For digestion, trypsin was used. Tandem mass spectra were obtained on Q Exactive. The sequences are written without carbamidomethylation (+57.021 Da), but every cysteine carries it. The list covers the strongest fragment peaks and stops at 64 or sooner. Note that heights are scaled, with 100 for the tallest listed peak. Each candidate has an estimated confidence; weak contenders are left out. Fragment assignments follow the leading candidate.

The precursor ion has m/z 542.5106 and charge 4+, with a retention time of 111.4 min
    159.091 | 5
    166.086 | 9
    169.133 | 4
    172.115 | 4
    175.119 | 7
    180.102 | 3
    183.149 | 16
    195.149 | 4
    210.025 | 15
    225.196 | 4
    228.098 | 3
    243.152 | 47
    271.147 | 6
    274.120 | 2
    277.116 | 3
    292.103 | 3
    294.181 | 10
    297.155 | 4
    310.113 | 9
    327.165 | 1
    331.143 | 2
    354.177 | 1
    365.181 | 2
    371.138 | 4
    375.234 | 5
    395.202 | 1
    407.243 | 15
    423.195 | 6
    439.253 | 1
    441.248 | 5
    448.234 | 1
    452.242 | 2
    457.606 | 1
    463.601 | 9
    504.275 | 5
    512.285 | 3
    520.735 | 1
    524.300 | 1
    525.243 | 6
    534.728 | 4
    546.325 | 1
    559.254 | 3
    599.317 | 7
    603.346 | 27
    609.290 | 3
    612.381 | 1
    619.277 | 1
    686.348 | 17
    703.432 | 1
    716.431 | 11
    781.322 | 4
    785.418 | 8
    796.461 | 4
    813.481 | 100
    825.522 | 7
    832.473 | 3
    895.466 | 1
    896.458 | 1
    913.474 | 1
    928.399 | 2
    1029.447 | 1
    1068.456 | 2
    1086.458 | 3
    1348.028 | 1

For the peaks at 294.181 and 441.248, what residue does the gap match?
Gap: 147.067 | Match: phenylalanine (F) | Residue mass: 147.068

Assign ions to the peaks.
294.18: y2, 441.25: y3, 512.29: y4, 599.32: y5, 686.35: y6, 785.42: y7, 913.47: y8, 310.11: b3, 423.20: b4, 781.32: b7, 928.40: b8, 1029.45: b9, 1086.46: b10, 895.47: y8-H2O, 896.46: y8-NH3, 448.23: y8-H2O 2+, 292.10: b3-H2O, 1068.46: b10-H2O, 534.73: b10-H2O 2+, 395.20: a4, 297.16: internal PAQ, 327.17: internal TGPA, 354.18: internal GPAQ, 159.09: imm(W)

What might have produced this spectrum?
GDHLWN(+0.98)GFTGPAQVSSAFFK
Probability correct: 95%

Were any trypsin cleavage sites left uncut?
None present.

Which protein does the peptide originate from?
Hemopexin (hpxb, A0A1S3MVQ2), residues 69 to 88.

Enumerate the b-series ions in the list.
b3, b4, b7, b8, b9 and b10.

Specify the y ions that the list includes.
y2, y3, y4, y5, y6, y7 and y8.